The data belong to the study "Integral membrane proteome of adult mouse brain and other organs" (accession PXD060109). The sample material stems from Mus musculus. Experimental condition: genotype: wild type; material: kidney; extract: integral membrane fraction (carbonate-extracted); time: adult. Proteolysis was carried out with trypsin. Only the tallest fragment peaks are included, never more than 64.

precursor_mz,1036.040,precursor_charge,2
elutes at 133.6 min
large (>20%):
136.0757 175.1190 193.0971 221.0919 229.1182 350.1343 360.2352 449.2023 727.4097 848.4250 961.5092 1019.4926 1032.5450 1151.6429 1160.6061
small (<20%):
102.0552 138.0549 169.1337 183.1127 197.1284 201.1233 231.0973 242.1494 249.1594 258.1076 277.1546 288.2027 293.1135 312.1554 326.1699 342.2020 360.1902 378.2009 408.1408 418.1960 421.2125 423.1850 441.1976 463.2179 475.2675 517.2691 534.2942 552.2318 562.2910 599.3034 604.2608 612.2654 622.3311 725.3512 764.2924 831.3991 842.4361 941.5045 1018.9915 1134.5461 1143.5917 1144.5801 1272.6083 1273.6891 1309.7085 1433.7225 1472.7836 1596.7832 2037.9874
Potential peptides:
1. DLLQEYGTPIVDPINDIR (0.99)
Calculated monoisotopic mass: 2070.0633 Da
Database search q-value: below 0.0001
From protein: Solute carrier family 12 member 3 (Slc12a3, P59158)
Residues the ladder does not order: D1-L2, Q4-E5, G7-T8, P9-I10, P13-I14, N15-D16
Peak assignments: 175.1190 -> y1 | 288.2027 -> y2 | 517.2691 -> y4 | 727.4097 -> y6 | 842.4361 -> y7 | 941.5045 -> y8 | 1151.6429 -> y10 | 1309.7085 -> y12 | 1472.7836 -> y13 | 229.1182 -> b2 | 342.2020 -> b3 | 599.3034 -> b5 | 201.1233 -> a2 | 312.1554 -> internal VDP | 326.1699 -> internal DPI | 350.1343 -> internal EYG | 102.0552 -> immonium E | 136.0757 -> immonium Y